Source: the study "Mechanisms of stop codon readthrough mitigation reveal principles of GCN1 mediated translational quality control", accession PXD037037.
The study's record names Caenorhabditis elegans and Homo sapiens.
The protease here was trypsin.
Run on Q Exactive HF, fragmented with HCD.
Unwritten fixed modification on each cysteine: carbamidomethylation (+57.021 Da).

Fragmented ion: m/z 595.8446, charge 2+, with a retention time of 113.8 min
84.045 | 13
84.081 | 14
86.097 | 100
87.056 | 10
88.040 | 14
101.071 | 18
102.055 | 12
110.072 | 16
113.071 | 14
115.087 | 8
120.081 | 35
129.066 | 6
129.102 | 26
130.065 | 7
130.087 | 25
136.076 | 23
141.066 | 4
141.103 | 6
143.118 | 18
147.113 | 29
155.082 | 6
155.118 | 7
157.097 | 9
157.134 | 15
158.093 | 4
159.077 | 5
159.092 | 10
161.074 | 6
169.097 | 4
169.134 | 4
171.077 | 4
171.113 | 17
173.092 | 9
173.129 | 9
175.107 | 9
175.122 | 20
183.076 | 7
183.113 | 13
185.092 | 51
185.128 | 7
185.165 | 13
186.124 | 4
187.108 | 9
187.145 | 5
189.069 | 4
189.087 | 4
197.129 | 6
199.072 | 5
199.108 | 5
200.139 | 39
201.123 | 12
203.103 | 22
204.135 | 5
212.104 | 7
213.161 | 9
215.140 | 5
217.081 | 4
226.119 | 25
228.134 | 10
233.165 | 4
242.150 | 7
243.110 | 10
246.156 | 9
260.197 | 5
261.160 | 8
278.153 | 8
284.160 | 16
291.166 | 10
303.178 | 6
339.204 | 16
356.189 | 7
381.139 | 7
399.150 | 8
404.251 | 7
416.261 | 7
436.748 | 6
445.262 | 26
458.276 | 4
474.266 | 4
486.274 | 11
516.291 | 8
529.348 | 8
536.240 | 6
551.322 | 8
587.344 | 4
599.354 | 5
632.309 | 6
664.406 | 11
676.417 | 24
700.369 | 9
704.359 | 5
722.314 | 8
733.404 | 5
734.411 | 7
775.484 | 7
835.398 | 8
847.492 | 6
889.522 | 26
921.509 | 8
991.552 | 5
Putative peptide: TTVPQLFISGK 0.99
Elemental formula: C55H91N13O16
Theoretical neutral mass: 1189.6707 Da
Mass error: +3.3 ppm
Matched intensity: 43%
Bonds covered: 8 of 10
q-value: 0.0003
Protein: Uncharacterized monothiol glutaredoxin F10D7.3 (F10D7.3, Q19297)
Protein positions: 97-107
Taxon: Caenorhabditis elegans
Fragment ions: 147.113 is y1, 204.135 is y2, 291.166 is y3, 404.251 is y4, 551.322 is y5, 664.406 is y6, 889.522 is y8, 445.262 is y8²⁺, 203.103 is b2, 129.102 is y1-H2O, 130.087 is y1-NH3, 186.124 is y2-H2O, 187.108 is y2-NH3, 436.748 is y8-NH3²⁺, 185.092 is b2-H2O, 284.160 is b3-H2O, 175.107 is a2, 339.204 is internal PQL, 486.274 is internal PQLF, 599.354 is internal PQLFI, 84.045 is imm(Q-NH3), 84.081 is imm(K-NH3), 86.097 is imm(L/I), 101.071 is imm(Q), 120.081 is imm(F)
Probable co-eluting peptide: EADTVFLIGAR, charge 2, m/z 596.32; its peaks: 246.156 is y2, 303.178 is y3, 416.261 is y4, 529.348 is y5, 676.417 is y6, 775.484 is y7, 991.552 is y9